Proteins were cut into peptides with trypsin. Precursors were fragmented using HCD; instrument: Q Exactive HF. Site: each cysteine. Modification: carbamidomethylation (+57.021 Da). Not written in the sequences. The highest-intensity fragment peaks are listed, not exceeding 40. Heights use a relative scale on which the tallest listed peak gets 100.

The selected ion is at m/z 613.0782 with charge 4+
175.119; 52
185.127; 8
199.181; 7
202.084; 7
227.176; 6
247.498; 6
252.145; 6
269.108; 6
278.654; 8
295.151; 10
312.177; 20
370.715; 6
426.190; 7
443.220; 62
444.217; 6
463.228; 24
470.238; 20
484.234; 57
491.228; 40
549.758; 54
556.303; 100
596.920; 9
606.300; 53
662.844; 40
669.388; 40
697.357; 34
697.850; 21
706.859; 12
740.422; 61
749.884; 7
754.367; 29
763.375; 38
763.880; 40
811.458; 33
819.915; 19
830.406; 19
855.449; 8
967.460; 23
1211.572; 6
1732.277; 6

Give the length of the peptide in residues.
The peptide is 21 residues long.

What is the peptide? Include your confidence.
(-17.03)-QIEHPELHMLLSNLAAILMHR
Assignment confidence: 0.99
Other candidates: nothing close

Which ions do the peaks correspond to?
y1 = 175.119, internal-LA = 185.127, internal-LL-CO = 199.181, internal-SN = 202.084, internal-LL = 227.176, internal-HM = 269.108, y4²⁺ = 278.654, y2-NH3 = 295.151, y2 = 312.177, y6²⁺ = 370.715, y3-NH3 = 426.190, y3 = 443.220, a4 = 463.228, b8²⁺ = 484.234, b4 = 491.228, b9²⁺ = 549.758, y4 = 556.303, b10²⁺ = 606.300, b11²⁺ = 662.844, y5 = 669.388, b12-H2O²⁺ = 697.357, b12-NH3²⁺ = 697.850, y6 = 740.422, b13-H2O²⁺ = 754.367, b13²⁺ = 763.375, b13²⁺ iso1 = 763.880, y7 = 811.458, b14²⁺ = 819.915, b7 = 830.406, b15²⁺ = 855.449, b8 = 967.460, b10 = 1211.572

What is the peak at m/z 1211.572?
For m/z 1211.572, the assignment is b10: the first 10 residues (QIEHPELHML), charge 1+.